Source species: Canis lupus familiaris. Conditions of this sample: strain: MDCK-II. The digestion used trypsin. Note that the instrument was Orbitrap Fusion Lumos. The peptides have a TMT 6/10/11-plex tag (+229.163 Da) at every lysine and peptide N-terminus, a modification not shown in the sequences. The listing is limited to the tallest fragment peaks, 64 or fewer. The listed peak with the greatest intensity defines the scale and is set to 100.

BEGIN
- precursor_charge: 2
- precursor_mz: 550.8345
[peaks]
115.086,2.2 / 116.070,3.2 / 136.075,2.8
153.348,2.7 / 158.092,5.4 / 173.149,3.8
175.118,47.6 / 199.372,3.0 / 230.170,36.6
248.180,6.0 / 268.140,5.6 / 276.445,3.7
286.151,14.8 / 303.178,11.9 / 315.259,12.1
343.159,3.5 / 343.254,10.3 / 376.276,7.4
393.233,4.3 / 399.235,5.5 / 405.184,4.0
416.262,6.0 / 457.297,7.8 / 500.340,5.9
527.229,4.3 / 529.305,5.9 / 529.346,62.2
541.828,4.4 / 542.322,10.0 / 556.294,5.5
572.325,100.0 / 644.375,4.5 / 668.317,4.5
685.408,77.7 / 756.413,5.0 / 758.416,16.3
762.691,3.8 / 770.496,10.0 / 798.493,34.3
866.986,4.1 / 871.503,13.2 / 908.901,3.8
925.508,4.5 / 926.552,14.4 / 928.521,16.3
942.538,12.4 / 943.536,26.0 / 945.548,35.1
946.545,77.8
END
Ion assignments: y1 +R (175.12); y2 +Q (303.18); y3 +I (416.26); y4 +L (529.35); y5 +D (644.38); y6 +N (758.42); b1 +L (343.25); b2 +N (457.30); b3 +D (572.33); b4 +L (685.41); b5 +I (798.49); b6 +Q (926.55); y1-NH3 (158.09); y2-NH3 (286.15); y3-NH3 (399.24); a1 (315.26); a5 (770.50); precursor-H2O^2 (541.83); precursor-NH3^2 (542.32); int(NDL) (343.16); cleaved tag (230.17)
Hits:
1. LNDLIQR	99%
Matched intensity: 64% | Bond coverage: 6 of 6 | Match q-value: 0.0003